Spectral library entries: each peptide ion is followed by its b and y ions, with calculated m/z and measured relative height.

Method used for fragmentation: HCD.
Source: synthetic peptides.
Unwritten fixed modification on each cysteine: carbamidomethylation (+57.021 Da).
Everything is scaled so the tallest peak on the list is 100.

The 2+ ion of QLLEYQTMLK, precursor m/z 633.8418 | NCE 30
{147.113, 23} <y1>; {242.150, 27} <b2>; {260.197, 16} <y2>; {355.234, 15} <b3>; {391.237, 13} <y3>; {392.207, 2} <y6^2+>;
{484.277, 3} <b4>; {492.285, 27} <y4>; {513.270, 7} <y8^2+>; {620.344, 24} <y5>; {783.407, 94} <y6>; {912.450, 80} <y7>;
{1025.534, 100} <y8>

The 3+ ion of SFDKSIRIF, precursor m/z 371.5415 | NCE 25
{166.086, 15} <y1>; {235.108, 14} <b2>; {279.170, 3} <y2>; {382.245, 30} <y6^2+>; {417.727, 19} <b7^2+>; {435.271, 27} <y3>;
{439.758, 85} <y7^2+>; {474.269, 3} <b8^2+>; {478.230, 6} <b4>; {513.293, 90} <y8^2+>; {548.355, 28} <y4>; {565.262, 2} <b5>;
{635.388, 100} <y5>; {763.482, 12} <y6>; {878.509, 7} <y7>

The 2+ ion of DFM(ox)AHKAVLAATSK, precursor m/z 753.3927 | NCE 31
{147.113, 41} <y1>; {234.145, 93} <y2>; {263.103, 26} <b2>; {335.193, 70} <y3>; {406.230, 39} <y4>; {410.138, 46} <b3>;
{477.267, 46} <y5>; {513.309, 35} <y10^2+>; {548.827, 16} <y11^2+>; {586.300, 12} <b11^2+>; {590.351, 51} <y6>; {618.234, 33} <b5>;
{622.345, 50} <y12^2+>; {695.879, 50} <y13^2+>; {746.329, 33} <b6>; {760.456, 100} <y8>; {817.366, 13} <b7>; {888.551, 86} <y9>;
{916.435, 34} <b8>; {1025.610, 56} <y10>; {1029.519, 9} <b9>; {1096.647, 26} <y11>; {1100.556, 13} <b10>; {1171.593, 15} <b11>;
{1272.641, 11} <b12>